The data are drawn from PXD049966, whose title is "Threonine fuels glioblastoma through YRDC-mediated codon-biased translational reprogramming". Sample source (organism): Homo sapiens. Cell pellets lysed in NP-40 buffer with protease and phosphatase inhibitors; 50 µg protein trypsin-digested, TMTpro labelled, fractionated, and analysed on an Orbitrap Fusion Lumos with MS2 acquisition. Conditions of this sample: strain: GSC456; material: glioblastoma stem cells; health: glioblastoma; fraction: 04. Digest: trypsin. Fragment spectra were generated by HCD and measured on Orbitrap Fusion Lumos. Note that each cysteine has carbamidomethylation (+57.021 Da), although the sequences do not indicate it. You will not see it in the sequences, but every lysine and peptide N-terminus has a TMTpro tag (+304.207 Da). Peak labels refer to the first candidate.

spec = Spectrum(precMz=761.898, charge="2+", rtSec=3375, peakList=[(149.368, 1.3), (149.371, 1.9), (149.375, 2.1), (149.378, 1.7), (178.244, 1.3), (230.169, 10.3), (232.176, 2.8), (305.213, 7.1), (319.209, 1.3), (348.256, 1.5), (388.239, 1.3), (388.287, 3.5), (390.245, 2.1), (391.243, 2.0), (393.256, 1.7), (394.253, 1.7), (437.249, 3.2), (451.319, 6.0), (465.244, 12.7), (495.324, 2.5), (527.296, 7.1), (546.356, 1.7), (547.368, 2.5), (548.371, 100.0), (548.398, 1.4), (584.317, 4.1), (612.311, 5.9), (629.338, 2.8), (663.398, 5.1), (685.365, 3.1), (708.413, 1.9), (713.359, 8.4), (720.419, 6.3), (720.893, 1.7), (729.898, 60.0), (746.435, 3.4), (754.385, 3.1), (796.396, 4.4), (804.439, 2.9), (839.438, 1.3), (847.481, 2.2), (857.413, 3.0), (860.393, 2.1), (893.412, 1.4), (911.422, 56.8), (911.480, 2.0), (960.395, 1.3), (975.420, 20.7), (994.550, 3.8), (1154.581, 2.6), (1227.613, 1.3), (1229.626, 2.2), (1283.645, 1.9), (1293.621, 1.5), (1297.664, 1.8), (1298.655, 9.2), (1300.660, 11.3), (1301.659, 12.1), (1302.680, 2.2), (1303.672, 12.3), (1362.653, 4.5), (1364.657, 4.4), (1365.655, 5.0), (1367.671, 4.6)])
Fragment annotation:
mz,ion
305.213,tag ion
437.249,a1
451.319,y1
465.244,b1
548.371,y2
584.317,a2
612.311,b2
663.398,y3
685.365,a3
713.359,b3
729.898,precursor-CH4SO(2+)
746.435,y4-CH4SO
796.396,b4-CH4SO
847.481,y5-CH4SO
860.393,b4
911.422,b5-CH4SO
911.480,y5
975.420,b5
994.550,y6-CH4SO
Shortlist:
1) CFTM(+15.99)DPK (confidence 0.99)
Molecular formula: C54[13C]14H109N11[15N]4O19S2 | Monoisotopic mass: 1521.7817 Da | Matched intensity: 67% | Protein match: Valine--tRNA ligase (VARS1, P26640) | Observed mass: 1521.781 Da | Residues whose order the peaks leave open: none